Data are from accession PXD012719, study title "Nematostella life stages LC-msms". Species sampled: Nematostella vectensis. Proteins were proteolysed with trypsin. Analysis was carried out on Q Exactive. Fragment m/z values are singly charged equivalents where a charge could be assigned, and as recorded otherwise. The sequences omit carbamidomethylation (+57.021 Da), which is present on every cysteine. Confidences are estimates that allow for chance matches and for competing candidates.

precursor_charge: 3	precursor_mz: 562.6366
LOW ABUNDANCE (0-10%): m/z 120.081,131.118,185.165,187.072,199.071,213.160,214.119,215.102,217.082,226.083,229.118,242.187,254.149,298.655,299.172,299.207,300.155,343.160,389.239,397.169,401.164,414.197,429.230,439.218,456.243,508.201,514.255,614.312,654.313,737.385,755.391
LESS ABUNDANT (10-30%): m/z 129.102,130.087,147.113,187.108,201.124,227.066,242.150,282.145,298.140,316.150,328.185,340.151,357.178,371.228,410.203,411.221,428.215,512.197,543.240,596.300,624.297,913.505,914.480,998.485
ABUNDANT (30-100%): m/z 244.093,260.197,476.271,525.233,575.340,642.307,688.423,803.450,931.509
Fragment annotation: y_1-H2O at 129.102, y_1-NH3 at 130.087, y_1 at 147.113, VI-CO internal at 185.165, b_2 at 187.072, VS internal at 187.108, SE-H2O internal at 199.071, DI-CO internal at 201.124, VI internal at 213.160, DV internal at 215.102, SE internal at 217.082, DI internal at 229.118, LQ internal at 242.150, y_2-H2O at 242.187, QD internal at 244.093, y_2 at 260.197, b_3-H2O at 282.145, VSE-H2O internal at 298.140, GLQ internal at 299.172, b_3 at 300.155, VSE internal at 316.150, DVI internal at 328.185, QDV internal at 343.160, LQD internal at 357.178, y_3-H2O at 371.228, y_3 at 389.239, b_4-H2O at 410.203, GLQD internal at 414.197, b_4 at 428.215, LQDV internal at 456.243, y_4 at 476.271, b_5-H2O at 525.233, b_5 at 543.240, y_5 at 575.340, a_6 at 614.312, b_6-H2O at 624.297, b_6 at 642.307, y_6 at 688.423, b_7-H2O at 737.385, b_7 at 755.391, y_7 at 803.450, y_8-H2O at 913.505, y_8-NH3 at 914.480, y_8 at 931.509, b_9 at 998.485
Top candidate: EGLQDVIQDIVSEIK
Assignment confidence: confident, 99%
PTMs: none
Elemental formula: C73H124N18O27
Monoisotopic mass: 1684.8883 Da
Error: -0.2 ppm
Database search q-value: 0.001
Taxon: Nematostella vectensis
Specificity: one end was not made by the enzyme
Residues whose order the peaks leave open: E1-G2